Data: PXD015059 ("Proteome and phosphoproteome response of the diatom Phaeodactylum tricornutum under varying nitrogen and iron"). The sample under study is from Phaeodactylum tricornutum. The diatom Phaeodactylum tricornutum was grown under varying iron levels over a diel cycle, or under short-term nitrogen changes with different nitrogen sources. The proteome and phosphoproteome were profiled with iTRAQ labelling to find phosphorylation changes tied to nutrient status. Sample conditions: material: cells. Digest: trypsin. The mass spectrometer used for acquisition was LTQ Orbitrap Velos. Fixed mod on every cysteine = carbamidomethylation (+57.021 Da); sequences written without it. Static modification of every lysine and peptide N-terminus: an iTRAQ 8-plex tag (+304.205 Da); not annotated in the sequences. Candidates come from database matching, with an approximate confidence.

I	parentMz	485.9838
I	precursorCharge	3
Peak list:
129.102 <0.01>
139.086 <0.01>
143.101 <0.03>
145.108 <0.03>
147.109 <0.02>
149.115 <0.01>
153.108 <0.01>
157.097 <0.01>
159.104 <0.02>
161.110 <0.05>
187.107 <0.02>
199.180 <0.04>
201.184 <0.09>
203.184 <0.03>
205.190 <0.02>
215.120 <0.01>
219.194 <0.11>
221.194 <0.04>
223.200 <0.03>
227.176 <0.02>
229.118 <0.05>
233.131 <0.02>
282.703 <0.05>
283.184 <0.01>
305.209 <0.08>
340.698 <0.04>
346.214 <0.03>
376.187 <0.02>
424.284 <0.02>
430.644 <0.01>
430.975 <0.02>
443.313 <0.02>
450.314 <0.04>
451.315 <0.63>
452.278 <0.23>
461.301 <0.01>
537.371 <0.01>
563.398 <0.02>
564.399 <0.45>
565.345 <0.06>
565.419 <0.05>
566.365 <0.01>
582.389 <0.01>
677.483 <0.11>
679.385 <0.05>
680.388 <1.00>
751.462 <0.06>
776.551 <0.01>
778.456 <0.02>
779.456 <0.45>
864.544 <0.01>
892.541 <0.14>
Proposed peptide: FLDVLLK
Posterior probability: 99%
Modified residues: only the fixed ones
Chemical formula: C56[13C]14H118N14[15N]2O16
Theoretical neutral mass: 1454.9322 Da
Matched intensity: 77%
Bond coverage: 5 of 6
Neutral mass: 1454.930 Da
Residues the ladder does not order: L2-D3
Labelled peaks: b3 at 680.388, y1 at 451.315, b4 at 779.456, y2 at 564.399, b1 at 452.278, b5 at 892.541, y3 at 677.483, intact tag at 305.209, a4 at 751.462, y2²⁺ at 282.703, int(LD) at 229.118, int(LL-CO) at 199.180, a1 at 424.284, int(LL) at 227.176, a5 at 864.544, a2 at 537.371, y4 at 776.551